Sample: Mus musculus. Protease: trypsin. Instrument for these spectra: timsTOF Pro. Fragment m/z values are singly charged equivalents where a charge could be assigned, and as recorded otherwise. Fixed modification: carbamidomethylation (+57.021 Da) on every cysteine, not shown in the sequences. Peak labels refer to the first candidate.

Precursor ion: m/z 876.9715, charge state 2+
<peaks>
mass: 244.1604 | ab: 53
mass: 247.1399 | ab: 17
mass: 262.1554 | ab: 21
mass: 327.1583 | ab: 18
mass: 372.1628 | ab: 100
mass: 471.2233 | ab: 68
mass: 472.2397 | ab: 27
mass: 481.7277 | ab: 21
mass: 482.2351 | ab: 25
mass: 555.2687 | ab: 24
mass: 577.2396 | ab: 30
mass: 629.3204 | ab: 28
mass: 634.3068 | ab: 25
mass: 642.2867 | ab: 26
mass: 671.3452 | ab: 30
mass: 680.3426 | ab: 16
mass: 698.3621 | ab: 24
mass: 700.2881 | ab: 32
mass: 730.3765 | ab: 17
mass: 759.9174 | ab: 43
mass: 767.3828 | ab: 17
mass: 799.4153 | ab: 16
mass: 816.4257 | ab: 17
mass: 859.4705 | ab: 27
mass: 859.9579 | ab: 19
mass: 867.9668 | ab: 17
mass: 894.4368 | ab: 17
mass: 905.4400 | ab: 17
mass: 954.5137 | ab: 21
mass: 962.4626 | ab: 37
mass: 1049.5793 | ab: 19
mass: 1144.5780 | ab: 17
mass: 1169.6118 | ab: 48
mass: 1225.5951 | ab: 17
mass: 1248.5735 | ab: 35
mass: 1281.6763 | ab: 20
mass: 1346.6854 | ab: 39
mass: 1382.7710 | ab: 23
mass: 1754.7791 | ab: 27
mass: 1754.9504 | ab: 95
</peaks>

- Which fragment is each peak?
  * 244.1604 = y2
* 954.5137 = y8
* 1169.6118 = y10
* 759.9174 = y13 2+
* 372.1628 = b3
* 671.3452 = b6
* 962.4626 = b8
* 555.2687 = b9 2+
* 867.9668 = precursor-H2O 2+

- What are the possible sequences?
  SFHVISQYFSSLLPK (99%)

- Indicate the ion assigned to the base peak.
  The peak at m/z 372.1628 is the ion b3, which here means the first 3 residues (SFH), charge 1+.

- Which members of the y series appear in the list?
  y2, y8, y10 and y13.

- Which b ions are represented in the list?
  b3, b6, b8 and b9.

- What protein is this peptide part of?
  Probable cation-transporting ATPase 13A4 (Atp13a4, Q5XF90), residues 800 to 814.